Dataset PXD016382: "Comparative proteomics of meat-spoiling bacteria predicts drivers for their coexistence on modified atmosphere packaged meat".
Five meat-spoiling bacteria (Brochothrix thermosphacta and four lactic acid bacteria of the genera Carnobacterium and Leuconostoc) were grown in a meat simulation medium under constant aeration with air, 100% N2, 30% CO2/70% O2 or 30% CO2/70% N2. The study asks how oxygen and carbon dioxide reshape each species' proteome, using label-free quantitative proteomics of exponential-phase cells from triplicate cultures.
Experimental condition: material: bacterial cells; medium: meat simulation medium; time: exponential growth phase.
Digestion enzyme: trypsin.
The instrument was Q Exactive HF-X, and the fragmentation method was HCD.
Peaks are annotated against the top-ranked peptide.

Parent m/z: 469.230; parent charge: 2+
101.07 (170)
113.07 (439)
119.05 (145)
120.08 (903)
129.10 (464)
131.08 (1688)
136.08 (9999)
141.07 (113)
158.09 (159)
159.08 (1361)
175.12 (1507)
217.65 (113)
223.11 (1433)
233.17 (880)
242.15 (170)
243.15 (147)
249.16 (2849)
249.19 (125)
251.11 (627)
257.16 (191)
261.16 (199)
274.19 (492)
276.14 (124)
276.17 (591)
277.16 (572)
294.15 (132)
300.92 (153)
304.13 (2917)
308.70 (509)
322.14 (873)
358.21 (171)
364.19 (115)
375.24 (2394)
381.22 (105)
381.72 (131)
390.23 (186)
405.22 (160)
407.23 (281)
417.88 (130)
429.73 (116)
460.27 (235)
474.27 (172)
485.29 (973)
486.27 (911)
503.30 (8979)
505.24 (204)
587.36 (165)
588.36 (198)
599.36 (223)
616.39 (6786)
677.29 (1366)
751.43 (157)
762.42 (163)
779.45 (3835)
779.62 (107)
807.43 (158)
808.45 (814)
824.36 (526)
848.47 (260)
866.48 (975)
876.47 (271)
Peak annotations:
- 175.12: y_1
- 677.29: y_6
- 120.08: imm(F)
- 233.17: a_2
- 276.17: y_2
- 824.36: y_7
- 505.24: y_4
- 261.16: b_2
- 158.09: y_1-NH3
- 243.15: b_2-H2O
Hits:
1. LFGDNDTR	0.90
Mods: none | Molecular formula: C39H60N12O15 | Matched intensity: 11% | Bonds covered: 5 of 7 | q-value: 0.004 | Residues the ladder does not order: G3-D4, N5-D6
Likely also present: ASYIQTVR (2+), giving b_2 159.08, y_2 274.19, b_3 322.14, y_3 375.24, y_4 503.30, y_5 616.39, y_6 779.45, y_7 866.48